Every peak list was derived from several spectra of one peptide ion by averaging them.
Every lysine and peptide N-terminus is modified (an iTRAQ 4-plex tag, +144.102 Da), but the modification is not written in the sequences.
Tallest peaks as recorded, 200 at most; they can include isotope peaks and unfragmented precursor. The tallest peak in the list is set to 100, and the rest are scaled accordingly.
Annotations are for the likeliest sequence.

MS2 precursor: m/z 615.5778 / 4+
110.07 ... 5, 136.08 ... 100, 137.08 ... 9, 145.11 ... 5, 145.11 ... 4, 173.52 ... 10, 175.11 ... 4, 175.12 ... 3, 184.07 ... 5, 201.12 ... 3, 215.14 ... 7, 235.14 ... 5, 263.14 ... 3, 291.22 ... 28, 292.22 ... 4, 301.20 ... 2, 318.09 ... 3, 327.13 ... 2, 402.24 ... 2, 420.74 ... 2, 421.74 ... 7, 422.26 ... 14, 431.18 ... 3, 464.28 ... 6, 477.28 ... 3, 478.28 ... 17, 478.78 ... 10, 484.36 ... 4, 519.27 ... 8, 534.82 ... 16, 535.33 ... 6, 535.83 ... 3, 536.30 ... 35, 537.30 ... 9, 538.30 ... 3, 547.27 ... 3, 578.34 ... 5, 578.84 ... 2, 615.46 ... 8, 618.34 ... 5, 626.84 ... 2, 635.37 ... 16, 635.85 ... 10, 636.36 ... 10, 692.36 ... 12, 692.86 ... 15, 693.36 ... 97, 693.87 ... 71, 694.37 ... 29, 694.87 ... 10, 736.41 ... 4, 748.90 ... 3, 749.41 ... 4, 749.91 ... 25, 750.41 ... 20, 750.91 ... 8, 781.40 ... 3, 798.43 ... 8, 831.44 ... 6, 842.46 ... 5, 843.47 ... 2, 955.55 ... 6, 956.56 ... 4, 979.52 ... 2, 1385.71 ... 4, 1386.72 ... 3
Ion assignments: 291.22 -> y1; 422.26 -> y2; 536.30 -> y3; 635.37 -> y4; 798.43 -> y5; 842.46 -> b4; 421.74 -> b4²⁺; 955.55 -> b5; 478.28 -> b5²⁺; 534.82 -> b6²⁺; 578.34 -> b7²⁺; 635.85 -> b8²⁺; 1385.71 -> b9; 693.36 -> b9²⁺; 749.91 -> b10²⁺; 831.44 -> b11²⁺; 519.27 -> y3-NH3; 618.34 -> y4-NH3; 781.40 -> y5-NH3; 626.84 -> b8-H2O²⁺; 201.12 -> internal-IS; 235.14 -> internal-YV-CO; 263.14 -> internal-YV; 318.09 -> internal-SDD; 327.13 -> internal-YY; 431.18 -> internal-ISDD; 477.28 -> internal-YIIS; 136.08 -> imm Y; 145.11 -> intact tag; 137.08 -> imm Y 13C; 292.22 -> y1 13C; 478.78 -> b5²⁺ 13C; 535.33 -> b6²⁺ 13C; 535.83 -> b6²⁺ 13C2; 537.30 -> y3 13C; 538.30 -> y3 13C2; 578.84 -> b7²⁺ 13C; 636.36 -> b8²⁺ 13C; 693.87 -> b9²⁺ 13C; 694.37 -> b9²⁺ 13C2; 694.87 -> b9²⁺ 13C3; 750.41 -> b10²⁺ 13C; 750.91 -> b10²⁺ 13C2; 843.47 -> b4 13C; 956.56 -> b5 13C; 1386.72 -> b9 13C
Suggested sequence: FDKYIISDDLYYVNMK (99%)
Modified residues: only the fixed ones | Share of listed intensity explained: 86% | Cleavages seen: 12 of 15 | Protein: High molecular weight rhoptry protein 2 (RhopH2, C0H571) | Residues: 293-308 | Residues whose order the peaks leave open: F1-Y4

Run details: Species sampled: Plasmodium falciparum. The spectra were recorded with HCD fragmentation.